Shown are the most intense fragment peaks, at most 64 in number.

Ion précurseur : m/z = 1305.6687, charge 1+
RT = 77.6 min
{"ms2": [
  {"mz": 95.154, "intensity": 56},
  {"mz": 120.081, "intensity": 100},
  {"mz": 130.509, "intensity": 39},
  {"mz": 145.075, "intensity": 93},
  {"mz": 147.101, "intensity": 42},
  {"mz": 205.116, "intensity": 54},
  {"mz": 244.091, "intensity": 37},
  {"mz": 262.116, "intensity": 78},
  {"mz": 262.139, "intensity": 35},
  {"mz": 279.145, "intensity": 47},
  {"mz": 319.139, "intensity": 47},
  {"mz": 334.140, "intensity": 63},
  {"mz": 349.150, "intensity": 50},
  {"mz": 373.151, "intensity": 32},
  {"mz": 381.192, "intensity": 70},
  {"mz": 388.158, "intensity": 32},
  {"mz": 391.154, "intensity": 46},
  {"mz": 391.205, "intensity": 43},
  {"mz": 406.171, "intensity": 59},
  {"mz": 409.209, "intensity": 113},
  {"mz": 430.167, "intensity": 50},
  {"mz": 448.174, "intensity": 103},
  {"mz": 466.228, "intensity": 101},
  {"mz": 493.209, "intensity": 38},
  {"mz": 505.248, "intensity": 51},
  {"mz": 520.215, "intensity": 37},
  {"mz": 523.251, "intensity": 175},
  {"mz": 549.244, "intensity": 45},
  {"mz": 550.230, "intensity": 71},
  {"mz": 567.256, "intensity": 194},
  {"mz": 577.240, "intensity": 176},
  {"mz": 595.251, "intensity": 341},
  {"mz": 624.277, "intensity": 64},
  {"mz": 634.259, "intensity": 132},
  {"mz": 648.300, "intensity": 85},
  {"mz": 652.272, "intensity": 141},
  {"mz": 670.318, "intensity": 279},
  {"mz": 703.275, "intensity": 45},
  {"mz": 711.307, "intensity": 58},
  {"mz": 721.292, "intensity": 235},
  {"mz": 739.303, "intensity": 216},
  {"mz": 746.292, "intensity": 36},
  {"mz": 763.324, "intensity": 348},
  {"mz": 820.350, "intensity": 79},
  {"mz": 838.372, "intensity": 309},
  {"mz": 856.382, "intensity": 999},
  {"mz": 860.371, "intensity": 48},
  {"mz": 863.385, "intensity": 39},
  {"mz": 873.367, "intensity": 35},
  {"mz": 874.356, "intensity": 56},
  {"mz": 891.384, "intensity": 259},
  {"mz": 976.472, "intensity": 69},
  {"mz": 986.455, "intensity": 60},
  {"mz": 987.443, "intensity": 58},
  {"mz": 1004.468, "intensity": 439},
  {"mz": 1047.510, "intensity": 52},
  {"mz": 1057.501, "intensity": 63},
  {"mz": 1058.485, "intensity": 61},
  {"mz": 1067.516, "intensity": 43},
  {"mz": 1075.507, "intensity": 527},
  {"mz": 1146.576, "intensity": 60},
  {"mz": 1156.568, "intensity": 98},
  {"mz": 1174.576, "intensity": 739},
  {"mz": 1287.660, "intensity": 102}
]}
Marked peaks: 648.300 is b5, 763.324 is b6, 820.350 is b7, 891.384 is b8, 1004.468 is b9, 1075.507 is b10, 1174.576 is b11, 873.367 is b8-H2O, 874.356 is b8-NH3, 986.455 is b9-H2O, 987.443 is b9-NH3, 1057.501 is b10-H2O, 1058.485 is b10-NH3, 1156.568 is b11-H2O, 863.385 is a8, 976.472 is a9, 1047.510 is a10, 1146.576 is a11, 1287.660 is precursor-H2O, 244.091 is internal DGA, 120.081 is immonium F
Sequence: KEFNEDGALAVL
Reliability: secure, 99%
Mods: none
Theoretical neutral mass: 1304.6612 Da
Precursor mass error: +0.1 ppm
Bond coverage: 7 of 11
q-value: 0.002
Protein: Heterogeneous nuclear ribonucleoprotein Q (SYNCRIP, O60506)
Order taken from the database: K1-E5

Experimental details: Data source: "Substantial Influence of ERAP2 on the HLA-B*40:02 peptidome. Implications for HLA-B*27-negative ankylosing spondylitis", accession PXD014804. Sample source (organism): Homo sapiens. The study asks how the aminopeptidase ERAP2 shapes the peptide repertoire presented by HLA-B*40:02, an MHC class I allele linked to ankylosing spondylitis. HLA-B*40:02-bound peptides from wild-type and CRISPR ERAP2-knockout C1R-B*40:02 transfectant cells were compared by label-free quantitative LC-MS/MS, with three independent preparations per cell line. Sample conditions: strain: HMy2.C1R transfected with HLA-B*40:02; material: B lymphoblastoid cells; extract: HLA class I-bound peptides (W6/32 immunoaffinity, acid elution). Note that the peptides were measured with no protease digestion. The instrument in this experiment was Q Exactive; ions were fragmented by HCD.